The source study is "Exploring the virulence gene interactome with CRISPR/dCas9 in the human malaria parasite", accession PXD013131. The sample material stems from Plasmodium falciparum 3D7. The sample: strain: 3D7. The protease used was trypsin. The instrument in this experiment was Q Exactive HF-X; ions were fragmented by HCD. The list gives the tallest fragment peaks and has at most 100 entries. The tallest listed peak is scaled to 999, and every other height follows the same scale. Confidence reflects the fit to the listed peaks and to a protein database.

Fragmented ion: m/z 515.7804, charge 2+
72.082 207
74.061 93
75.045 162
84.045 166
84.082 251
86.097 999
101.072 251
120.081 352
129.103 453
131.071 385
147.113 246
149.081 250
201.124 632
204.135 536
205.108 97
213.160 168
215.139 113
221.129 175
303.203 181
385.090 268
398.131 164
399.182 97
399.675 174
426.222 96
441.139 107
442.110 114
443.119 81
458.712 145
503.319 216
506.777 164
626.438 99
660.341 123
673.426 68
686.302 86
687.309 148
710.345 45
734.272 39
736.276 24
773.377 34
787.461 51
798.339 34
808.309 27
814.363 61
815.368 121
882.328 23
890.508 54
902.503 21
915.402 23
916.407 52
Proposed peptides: {"QDNGLSLVGK": "99%"}
PTMs: none | Calculated monoisotopic mass: 1029.5455 Da | Mass error: +0.8 ppm | Share of listed intensity explained: 47% | Bonds covered: 6 of 9 | Stretches of unproven order: D2-N3, G4-L5, S6-L7
Identified fragments: Imm-L/I (86.097) | y2 (204.135) | y1-18 (129.103) | a1 (101.072) | Imm-K-17 (84.082) | y1 (147.113) | y5 (503.319) | Imm-V (72.082) | y3 (303.203) | Imm-Q-17 (84.045) | b4-17 (398.131) | p-18^2+ (506.777) | y7 (673.426) | b7-18 (710.345) | y9 (902.503)